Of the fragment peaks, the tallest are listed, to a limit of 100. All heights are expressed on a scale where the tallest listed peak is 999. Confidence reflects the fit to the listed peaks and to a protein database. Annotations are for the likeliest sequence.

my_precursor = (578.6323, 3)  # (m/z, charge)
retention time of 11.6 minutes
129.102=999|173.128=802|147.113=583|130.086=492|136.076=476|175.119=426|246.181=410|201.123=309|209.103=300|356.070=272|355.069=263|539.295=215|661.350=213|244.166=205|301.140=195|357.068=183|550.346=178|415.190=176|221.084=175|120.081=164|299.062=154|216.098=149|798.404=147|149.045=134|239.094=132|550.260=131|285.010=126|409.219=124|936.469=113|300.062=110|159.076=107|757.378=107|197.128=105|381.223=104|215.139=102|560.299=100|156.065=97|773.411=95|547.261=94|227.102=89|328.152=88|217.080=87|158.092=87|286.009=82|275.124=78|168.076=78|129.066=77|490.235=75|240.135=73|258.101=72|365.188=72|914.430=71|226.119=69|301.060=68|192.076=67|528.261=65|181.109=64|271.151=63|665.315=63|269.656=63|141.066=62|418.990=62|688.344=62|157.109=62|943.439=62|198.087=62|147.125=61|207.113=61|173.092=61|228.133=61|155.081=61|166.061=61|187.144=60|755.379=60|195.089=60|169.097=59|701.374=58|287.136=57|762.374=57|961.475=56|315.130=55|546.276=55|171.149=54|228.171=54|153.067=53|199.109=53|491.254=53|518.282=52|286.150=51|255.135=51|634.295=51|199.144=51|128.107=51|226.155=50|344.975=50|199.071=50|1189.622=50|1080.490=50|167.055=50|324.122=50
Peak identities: 147.113 -> y1; 246.181 -> y2; 560.299 -> y5; 661.350 -> y6; 798.404 -> y7; 961.475 -> y8; 201.123 -> b2; 409.219 -> b4; 546.276 -> b5; 773.411 -> b8; 936.469 -> b9; 129.102 -> y1-H2O; 130.086 -> y1-NH3; 228.171 -> y2-H2O; 528.261 -> b5-H2O; 173.128 -> a2; 244.166 -> a3; 381.223 -> a4; 518.282 -> a5; 228.133 -> GGL internal; 287.136 -> TNA internal; 315.130 -> NAE internal; 136.076 -> immonium Y
Leading candidate: TVAHHGGLYHTNAEVK
Posterior probability: 0.99
Molecular formula: C76H116N24O23 | Calculated monoisotopic mass: 1732.8645 Da | Matched intensity: 43% | Bonds covered: 9 of 15 | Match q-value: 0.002 | Protein: SH2 domain-containing protein 3C (Sh2d3c, Q9QZS8) | Position in protein: 779-794 | Taxon: Mus musculus

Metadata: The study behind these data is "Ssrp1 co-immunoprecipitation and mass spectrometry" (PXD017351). The biological source of the sample is Mus musculus. Conditions of this sample: strain: E14 embryonic stem cells; material: cells; treatment: bait: 3HA-Ssrp1; extract: anti-HA immunoprecipitation. The proteins were cleaved with trypsin. Mass spectrometer: Q Exactive. Fragmentation method: HCD.